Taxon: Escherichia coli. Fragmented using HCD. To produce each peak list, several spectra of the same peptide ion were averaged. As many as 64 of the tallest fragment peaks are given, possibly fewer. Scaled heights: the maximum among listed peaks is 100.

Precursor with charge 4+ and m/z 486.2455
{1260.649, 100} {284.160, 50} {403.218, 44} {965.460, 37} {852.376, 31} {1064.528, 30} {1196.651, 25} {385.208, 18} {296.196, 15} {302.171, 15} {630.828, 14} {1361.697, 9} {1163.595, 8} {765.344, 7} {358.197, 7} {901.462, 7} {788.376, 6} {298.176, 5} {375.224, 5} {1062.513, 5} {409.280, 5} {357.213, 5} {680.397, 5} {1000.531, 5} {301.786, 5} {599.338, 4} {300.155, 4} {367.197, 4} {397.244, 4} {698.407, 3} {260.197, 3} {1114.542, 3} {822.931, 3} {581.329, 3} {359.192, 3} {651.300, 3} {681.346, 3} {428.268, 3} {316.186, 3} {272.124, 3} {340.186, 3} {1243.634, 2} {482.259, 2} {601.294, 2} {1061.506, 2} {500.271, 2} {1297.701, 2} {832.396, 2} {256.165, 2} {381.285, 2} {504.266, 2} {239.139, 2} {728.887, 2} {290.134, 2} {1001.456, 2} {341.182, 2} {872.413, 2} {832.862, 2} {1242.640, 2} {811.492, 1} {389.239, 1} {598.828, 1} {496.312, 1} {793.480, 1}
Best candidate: AKSTLT(+79.97)PVVISNM(+15.99)DEIK, moderate, 65%; AKST(+79.97)LTPVVISNM(+15.99)DEIK, very low, 15%; AKS(+79.97)TLTPVVISNM(+15.99)DEIK, very low, 15%
These differ only in where the modification sits.
Protein match: PTS system glucose-specific EIIA component (crr, P69783)
Protein's organism: Escherichia coli
Fragment annotation (top candidate): 1260.65: y11, 284.16: int. STL-H2O, 965.46: y8, 852.38: y7, 1064.53: y9, 1196.65: y11-CH4SO, 296.20: int. PVV, 302.17: int. STL, 630.83: y11^2, 1163.60: y10, 765.34: y6, 901.46: y8-CH4SO, 788.38: y7-CH4SO, 409.28: int. PVVI, 1000.53: y9-CH4SO, 260.20: y2, 822.93: y15-H3PO4^2, 651.30: y5, 1243.63: y11-NH3, 504.27: y4, 728.89: y13-H3PO4^2, 1242.64: y11-H2O, 389.24: y3, 598.83: y11-CH4SO^2, 496.31: int. PVVIS